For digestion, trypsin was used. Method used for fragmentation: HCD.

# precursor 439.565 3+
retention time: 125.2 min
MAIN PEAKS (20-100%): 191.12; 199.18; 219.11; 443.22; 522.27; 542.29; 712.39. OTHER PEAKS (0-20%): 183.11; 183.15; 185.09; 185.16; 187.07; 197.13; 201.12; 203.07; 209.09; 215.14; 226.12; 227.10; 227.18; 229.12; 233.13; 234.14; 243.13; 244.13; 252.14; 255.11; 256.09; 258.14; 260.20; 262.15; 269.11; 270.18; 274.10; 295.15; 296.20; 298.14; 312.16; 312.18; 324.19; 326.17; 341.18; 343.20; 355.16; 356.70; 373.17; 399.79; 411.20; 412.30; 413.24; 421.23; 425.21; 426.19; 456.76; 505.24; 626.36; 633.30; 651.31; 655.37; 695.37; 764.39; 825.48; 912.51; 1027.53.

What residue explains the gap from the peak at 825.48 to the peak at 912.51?
A residue mass of 87.03, that of serine (S), matches the observed gap of 87.03.

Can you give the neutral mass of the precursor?
The expression (m/z − 1.00728) × 3 evaluates to 1315.673 Da.

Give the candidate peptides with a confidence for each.
AFADSLGLVMHR - 99%

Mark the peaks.
312.18: y2, 443.22: y3, 542.29: y4, 655.37: y5, 712.39: y6, 356.70: y6++, 825.48: y7, 413.24: y7++, 912.51: y8, 456.76: y8++, 1027.53: y9, 219.11: b2, 295.15: y2-NH3, 426.19: y3-NH3, 695.37: y6-NH3, 191.12: a2, 183.11: int(SL-H2O), 187.07: int(AD), 201.12: int(SL), 203.07: int(DS), 256.09: int(ADS-H2O), 258.14: int(SLG), 269.11: int(MH), 270.18: int(GLV), 274.10: int(ADS), 373.17: int(DSLG)

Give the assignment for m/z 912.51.
Assignment for m/z 912.51: y8, i.e. the last 8 residues (SLGLVMHR), charge 1+.

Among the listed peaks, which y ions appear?
y2, y3, y4, y5, y6, y7, y8 and y9.

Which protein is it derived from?
TIGR01777 family protein (CT0131, Q8KG37), residues 245 to 256.

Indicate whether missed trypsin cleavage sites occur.
No, none.